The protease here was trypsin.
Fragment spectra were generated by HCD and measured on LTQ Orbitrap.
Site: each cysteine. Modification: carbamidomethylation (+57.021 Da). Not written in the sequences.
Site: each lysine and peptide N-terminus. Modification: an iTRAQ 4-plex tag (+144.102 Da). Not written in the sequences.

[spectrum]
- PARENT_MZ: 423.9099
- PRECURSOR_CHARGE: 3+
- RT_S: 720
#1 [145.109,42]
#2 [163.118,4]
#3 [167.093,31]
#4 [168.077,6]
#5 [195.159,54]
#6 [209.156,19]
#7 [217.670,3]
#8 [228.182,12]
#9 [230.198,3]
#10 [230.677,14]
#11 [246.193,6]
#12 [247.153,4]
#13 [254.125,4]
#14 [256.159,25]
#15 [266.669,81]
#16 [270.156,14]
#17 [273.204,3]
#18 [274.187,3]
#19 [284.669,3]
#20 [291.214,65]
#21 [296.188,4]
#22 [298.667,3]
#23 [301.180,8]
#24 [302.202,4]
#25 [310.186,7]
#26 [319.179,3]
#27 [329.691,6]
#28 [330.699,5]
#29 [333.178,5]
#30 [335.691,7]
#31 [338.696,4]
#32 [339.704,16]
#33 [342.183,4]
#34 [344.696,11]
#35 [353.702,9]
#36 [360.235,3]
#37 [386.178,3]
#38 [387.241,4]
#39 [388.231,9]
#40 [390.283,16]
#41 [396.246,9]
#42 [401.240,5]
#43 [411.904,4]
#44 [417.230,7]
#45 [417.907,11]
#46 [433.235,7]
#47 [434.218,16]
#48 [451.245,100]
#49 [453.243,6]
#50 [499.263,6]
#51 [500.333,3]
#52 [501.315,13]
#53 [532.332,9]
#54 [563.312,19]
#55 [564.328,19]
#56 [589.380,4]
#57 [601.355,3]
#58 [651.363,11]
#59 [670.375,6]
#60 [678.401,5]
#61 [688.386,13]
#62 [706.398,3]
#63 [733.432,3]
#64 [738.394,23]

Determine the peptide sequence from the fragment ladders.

Taking the precursor at m/z 423.9099 with its charge of 3+, we get a neutral mass of 1268.708 Da.

y-ion ladder, read starting at the C-terminus, from H2O plus a proton (19.018):
y1 291.214: +272.196 = K(+144.10)
y2 451.245: +160.031 = C(+57.02)
y3 564.328: +113.083 = L/I
y4 651.363: +87.035 = S
y5 738.394: +87.031 = S
How far from the last y ion to MH+? 531.32 = a gap that may be D + K(+144.10), after taking off the terminal +144.10 (this step gives no order)

Start at 1.007 (a proton) and follow the b series from the N-terminus:
b2 532.332: +531.325 = a gap that may be D + K(+144.10), after taking off the terminal +144.10 (this step gives no order)
b4 706.398: +174.066 = a gap consistent with S + S
From the final b ion to the whole peptide (MH+ minus water): 545.31 = a gap of unknown composition

Combined: [gap 531.325]SSLCK. These steps give only the mass of each gap. L is written for L/I.

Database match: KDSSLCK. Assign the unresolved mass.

531.325 Da is [iTRAQ4plex]-K[iTRAQ4plex]D, whose residues add up to 531.326.
Its calculated mass is 1268.712 Da, and the precursor gives 1268.708.

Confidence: 99%
Peaks accounted for: 145.109 = whole tag | 209.156 = b1++ | 266.669 = b2++ | 273.204 = y1-H2O | 274.187 = y1-NH3 | 291.214 = y1 | 301.180 = b3-H2O++ | 310.186 = b3++ | 344.696 = b4-H2O++ | 353.702 = b4++ | 401.240 = b5-H2O++ | 417.907 = precursor-H2O+++ | 433.235 = y2-H2O | 434.218 = y2-NH3 | 451.245 = y2 | 532.332 = b2 | 564.328 = y3 | 601.355 = b3-H2O | 651.363 = y4 | 678.401 = a4 | 688.386 = b4-H2O | 706.398 = b4 | 738.394 = y5